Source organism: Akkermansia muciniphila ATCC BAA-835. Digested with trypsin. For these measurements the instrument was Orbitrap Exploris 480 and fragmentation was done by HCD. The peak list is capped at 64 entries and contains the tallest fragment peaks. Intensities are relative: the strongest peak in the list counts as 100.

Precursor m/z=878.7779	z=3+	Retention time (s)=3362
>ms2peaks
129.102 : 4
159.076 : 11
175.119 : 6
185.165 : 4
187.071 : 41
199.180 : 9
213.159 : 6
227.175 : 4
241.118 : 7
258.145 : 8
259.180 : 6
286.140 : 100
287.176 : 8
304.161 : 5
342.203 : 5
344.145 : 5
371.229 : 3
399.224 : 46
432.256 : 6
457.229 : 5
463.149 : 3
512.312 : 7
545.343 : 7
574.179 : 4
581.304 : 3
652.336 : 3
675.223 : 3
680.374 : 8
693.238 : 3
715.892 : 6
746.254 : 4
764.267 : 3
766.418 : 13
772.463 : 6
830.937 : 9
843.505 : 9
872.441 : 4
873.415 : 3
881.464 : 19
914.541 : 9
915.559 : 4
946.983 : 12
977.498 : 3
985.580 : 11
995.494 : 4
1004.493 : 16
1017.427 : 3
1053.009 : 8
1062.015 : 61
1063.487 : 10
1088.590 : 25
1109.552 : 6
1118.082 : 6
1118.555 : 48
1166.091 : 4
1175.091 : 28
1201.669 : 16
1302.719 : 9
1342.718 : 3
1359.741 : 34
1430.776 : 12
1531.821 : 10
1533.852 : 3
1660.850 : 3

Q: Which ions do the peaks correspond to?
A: 175.119 y_1 +R, 304.161 y_2 +E, 432.256 y_3 +K, 545.343 y_4 +L, 772.463 y_6 +NI, 843.505 y_7 +A, 914.541 y_8 +A, 985.580 y_9 +A, 1088.590 y_10 +C, 1201.669 y_11 +L, 1302.719 y_12 +T, 1359.741 y_13 +G, 680.374 y_13++, 1430.776 y_14 +A, 715.892 y_14++, 1531.821 y_15 +T, 766.418 y_15++, 830.937 y_16++ +E, 881.464 y_17++ +T, 946.983 y_18++ +M, 1004.493 y_19++ +D, 1062.015 y_20++ +D, 1118.555 y_21++ +I, 1175.091 y_22++ +L, 187.071 b_2 +DA, 286.140 b_3 +V, 399.224 b_4 +L, 512.312 b_5 +I, 1166.091 b_23++, 1342.718 y_13-NH3, 995.494 y_19-H2O++, 1053.009 y_20-H2O++, 1109.552 y_21-H2O++, 159.076 a_2, 258.145 a_3, 371.229 a_4, 185.165 internal-VL-CO, 199.180 internal-LI-CO, 213.159 internal-VL, 227.175 internal-LI, 342.203 internal-LID, 344.145 internal-IDD, 457.229 internal-LIDD, 463.149 internal-DDMT

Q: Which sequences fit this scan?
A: DAVLIDDMTETAGTLCAAANILKER
Certainty: very strong, 99%
Not ruled out: -

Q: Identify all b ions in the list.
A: b2, b3, b4, b5 and b23.

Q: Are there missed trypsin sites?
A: Yes; the enzyme missed 1, after K23.

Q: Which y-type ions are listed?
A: y1, y2, y3, y4, y6, y7, y8, y9, y10, y11, y12, y13, y14, y15, y16, y17, y18, y19, y20, y21 and y22.